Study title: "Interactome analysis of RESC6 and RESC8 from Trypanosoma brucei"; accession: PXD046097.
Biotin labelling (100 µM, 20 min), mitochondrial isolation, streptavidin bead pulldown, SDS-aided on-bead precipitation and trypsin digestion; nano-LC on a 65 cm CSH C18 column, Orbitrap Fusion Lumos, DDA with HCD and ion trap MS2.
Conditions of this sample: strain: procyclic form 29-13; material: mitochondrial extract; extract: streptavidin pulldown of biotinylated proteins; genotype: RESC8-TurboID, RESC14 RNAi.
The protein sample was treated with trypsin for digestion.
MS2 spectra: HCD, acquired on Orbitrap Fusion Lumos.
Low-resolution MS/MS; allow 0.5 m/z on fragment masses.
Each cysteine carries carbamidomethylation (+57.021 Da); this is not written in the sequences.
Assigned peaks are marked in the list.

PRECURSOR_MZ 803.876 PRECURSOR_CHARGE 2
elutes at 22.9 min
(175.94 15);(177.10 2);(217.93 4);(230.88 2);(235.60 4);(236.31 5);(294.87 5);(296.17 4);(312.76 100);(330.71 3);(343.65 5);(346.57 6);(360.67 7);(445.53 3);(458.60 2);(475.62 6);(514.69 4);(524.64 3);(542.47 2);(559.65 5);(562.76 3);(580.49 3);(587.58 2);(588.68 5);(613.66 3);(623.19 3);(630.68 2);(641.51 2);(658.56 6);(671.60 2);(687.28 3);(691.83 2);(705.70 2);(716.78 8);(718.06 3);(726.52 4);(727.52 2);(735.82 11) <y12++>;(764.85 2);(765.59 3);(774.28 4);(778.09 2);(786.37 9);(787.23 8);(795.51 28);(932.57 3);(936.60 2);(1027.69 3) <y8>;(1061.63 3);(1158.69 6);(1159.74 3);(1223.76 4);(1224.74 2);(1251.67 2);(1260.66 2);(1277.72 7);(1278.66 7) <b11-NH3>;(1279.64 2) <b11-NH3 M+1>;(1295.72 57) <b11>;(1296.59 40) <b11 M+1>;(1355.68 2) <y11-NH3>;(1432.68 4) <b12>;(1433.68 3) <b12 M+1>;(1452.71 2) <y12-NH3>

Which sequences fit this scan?
HPETDEARFPDHR, very high, 99%

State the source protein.
Reiske iron-sulfur protein, mitochondrial (Tb09.211.4700, Q38D40), residues 217 to 229.

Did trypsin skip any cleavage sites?
1, on the C-terminal side of R8.

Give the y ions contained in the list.
y8 and y12.